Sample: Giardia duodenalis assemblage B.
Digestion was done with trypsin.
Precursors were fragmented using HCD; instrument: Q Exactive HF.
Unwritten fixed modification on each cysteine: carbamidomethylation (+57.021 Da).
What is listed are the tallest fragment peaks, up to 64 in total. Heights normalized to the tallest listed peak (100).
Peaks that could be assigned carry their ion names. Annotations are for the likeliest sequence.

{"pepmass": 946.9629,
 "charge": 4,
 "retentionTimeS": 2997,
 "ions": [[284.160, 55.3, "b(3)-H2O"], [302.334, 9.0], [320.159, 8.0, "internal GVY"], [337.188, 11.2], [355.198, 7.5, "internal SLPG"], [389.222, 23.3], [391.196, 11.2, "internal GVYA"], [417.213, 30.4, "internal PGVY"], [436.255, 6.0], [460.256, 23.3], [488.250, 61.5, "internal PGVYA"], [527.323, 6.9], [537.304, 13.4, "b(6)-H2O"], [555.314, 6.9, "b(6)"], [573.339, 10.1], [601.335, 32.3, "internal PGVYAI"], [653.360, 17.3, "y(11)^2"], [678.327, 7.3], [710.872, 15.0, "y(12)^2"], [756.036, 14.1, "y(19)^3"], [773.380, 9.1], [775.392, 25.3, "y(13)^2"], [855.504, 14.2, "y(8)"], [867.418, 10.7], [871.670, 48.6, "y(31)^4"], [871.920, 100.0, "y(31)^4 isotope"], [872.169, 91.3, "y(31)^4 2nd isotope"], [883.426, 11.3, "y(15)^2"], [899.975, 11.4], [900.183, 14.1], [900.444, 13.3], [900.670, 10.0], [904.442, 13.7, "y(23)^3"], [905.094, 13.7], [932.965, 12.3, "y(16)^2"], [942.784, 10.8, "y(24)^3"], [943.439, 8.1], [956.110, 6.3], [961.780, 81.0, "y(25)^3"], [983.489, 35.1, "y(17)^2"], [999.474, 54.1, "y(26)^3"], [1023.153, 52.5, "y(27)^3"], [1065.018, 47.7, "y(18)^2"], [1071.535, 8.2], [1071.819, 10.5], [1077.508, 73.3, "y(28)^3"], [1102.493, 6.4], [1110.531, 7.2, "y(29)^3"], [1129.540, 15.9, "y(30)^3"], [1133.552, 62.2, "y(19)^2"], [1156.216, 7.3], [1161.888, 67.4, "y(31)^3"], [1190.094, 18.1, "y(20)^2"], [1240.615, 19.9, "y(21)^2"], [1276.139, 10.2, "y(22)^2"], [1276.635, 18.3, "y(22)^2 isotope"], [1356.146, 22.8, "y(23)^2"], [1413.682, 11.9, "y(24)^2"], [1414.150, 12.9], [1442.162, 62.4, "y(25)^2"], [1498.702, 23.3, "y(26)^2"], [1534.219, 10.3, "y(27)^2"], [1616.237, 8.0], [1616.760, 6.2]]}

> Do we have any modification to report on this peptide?
No, none.

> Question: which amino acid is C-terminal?
Arginine (R).

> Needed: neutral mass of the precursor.
The m/z less the proton mass (1.00728), all multiplied by 4, is 3783.822 Da.

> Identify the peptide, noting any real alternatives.
TSLPGVYAIGDCATIHYTVTDEDRYMPLATNAIR
Confidence: almost certain, 99%